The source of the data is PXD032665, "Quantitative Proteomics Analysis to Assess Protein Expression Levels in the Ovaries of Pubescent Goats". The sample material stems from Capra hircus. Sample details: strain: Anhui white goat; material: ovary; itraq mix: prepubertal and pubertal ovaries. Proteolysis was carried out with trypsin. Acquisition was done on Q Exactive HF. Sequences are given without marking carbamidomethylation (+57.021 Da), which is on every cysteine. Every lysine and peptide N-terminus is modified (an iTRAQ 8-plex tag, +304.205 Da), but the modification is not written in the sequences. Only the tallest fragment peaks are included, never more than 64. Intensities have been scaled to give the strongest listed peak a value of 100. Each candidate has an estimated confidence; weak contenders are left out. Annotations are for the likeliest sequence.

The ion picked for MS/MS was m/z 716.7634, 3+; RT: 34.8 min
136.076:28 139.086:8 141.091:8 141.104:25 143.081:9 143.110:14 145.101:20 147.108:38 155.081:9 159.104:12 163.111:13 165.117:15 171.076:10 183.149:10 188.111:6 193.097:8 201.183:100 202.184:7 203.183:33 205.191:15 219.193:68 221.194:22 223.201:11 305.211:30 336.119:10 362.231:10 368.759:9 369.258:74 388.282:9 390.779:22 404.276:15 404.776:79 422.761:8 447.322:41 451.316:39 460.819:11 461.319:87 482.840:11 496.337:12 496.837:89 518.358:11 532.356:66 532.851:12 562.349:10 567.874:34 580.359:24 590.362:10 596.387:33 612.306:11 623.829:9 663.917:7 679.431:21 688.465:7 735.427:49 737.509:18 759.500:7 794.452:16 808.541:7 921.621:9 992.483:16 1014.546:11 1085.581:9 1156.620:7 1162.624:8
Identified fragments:
imm(Y) 136.076
int(AA) 143.081
cleaved tag 305.211
int(GYD) 336.119
b1++ 369.258
b2++ 404.776
y1 451.316
b3++ 461.319
b4++ 496.837
b5++ 532.356
y2-H2O 562.349
b6++ 567.874
y2 580.359
b7++ 596.387
y3 679.431
b9++ 735.427
b1 737.509
y4 794.452
b2 808.541
b3 921.621
y6 1014.546
y7 1085.581
y8 1156.620
Putative peptide: KALAAAGYDVEK, probability 99%
PTMs: only the fixed ones | Theoretical neutral mass: 2147.2718 Da | Precursor error: -1.6 ppm | Explained intensity: 52% | Bond coverage: 11 of 11 | Measured neutral mass: 2147.268 Da